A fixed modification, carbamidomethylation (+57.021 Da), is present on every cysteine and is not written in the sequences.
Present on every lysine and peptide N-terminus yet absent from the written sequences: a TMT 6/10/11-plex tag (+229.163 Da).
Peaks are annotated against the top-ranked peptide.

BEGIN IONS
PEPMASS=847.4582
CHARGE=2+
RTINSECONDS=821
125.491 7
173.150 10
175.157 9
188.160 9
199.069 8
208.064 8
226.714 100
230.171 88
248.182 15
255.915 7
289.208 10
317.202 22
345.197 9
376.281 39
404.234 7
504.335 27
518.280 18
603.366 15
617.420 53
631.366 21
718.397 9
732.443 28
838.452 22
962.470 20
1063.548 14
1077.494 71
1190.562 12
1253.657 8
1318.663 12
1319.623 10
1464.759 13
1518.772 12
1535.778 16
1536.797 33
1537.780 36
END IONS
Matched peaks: 230.17 [intact tag], 289.21 [a1], 317.20 [b1], 376.28 [y1], 404.23 [b2], 504.34 [y2], 518.28 [b4], 603.37 [a5], 617.42 [y3], 631.37 [b5], 718.40 [b6], 732.44 [y4], 838.45 [parent-H2O²⁺], 962.47 [b8], 1063.55 [y7], 1077.49 [b9], 1190.56 [b10], 1318.66 [b11]
Putative peptide: SSGGLSEDDIQK
Confidence in the match: 99%
Mods: only the fixed ones
Calculated mass: 1692.8936 Da

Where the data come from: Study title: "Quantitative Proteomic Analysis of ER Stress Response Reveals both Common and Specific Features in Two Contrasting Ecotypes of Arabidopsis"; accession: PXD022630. The biological source of the sample is Arabidopsis thaliana. Sample details: material: whole seedlings. Digest: trypsin. Measured on Q Exactive (HCD).